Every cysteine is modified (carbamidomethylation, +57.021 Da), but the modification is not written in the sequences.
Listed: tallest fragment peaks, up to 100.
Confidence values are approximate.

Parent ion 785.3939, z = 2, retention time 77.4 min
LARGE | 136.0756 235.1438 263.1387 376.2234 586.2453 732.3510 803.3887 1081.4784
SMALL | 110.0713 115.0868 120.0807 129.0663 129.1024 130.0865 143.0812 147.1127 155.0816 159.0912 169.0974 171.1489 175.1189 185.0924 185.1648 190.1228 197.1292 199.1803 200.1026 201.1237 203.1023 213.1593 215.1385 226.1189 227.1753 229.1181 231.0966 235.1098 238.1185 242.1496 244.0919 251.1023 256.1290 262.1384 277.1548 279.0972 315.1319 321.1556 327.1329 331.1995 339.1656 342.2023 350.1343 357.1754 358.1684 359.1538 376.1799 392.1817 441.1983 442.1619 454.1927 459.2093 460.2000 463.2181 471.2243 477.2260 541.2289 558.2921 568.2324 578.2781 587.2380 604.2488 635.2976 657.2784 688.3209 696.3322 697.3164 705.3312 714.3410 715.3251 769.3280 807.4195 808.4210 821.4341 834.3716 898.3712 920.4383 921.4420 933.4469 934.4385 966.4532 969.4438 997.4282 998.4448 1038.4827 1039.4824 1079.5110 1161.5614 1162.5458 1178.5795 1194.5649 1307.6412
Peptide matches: no reliable match
Precursor neutral mass: 1568.773 Da

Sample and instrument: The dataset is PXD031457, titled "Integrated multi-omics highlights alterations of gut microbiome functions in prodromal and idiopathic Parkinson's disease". The sample: organism: human gut metagenome; material: feces. Digest: trypsin. Acquisition instrument: Q Exactive HF.